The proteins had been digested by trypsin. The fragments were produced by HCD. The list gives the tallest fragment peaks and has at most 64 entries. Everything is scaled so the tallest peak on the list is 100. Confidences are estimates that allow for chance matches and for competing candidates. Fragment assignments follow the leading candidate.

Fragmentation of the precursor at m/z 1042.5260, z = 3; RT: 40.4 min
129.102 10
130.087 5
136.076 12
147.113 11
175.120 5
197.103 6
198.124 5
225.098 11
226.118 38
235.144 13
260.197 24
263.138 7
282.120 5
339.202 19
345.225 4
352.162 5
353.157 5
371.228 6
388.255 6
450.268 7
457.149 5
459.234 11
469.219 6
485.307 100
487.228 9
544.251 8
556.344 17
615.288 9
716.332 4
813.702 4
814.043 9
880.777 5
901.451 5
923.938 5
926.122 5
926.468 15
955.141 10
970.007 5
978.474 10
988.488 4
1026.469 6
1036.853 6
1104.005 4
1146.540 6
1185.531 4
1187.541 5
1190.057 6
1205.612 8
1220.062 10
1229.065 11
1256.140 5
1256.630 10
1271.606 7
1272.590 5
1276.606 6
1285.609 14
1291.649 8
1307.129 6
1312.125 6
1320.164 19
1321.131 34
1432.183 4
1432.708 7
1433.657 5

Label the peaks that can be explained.
m/z 129.102: y1-H2O
m/z 130.087: y1-NH3
m/z 136.076: imm Y
m/z 147.113: y1
m/z 197.103: int(SH-CO)
m/z 198.124: int(PQ-CO)
m/z 225.098: int(SH)
m/z 226.118: int(PQ)
m/z 235.144: a2
m/z 260.197: y2
m/z 263.138: b2
m/z 282.120: int(SHG)
m/z 339.202: int(PQI)
m/z 353.157: int(SHGA)
m/z 371.228: y3-NH3
m/z 388.255: y3
m/z 459.234: a4
m/z 469.219: b4-H2O
m/z 485.307: y4
m/z 487.228: b4
m/z 544.251: b5
m/z 556.344: y5
m/z 615.288: b6
m/z 716.332: b7
m/z 901.451: b9
m/z 923.938: b17++
m/z 955.141: y26+++
m/z 970.007: y16++
m/z 1187.541: b12
m/z 1205.612: y21++
m/z 1220.062: b22-H2O++
m/z 1229.065: b22++
m/z 1256.140: y22++
m/z 1276.606: b23-H2O++
m/z 1285.609: b23++
m/z 1291.649: y23++
m/z 1312.125: b24-H2O++
m/z 1320.164: y24++
m/z 1321.131: b24++

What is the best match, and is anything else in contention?
YVSHGATGKGNDQVRFELSC[Carbamidomethyl]YSLAPQIK (very high, 99%)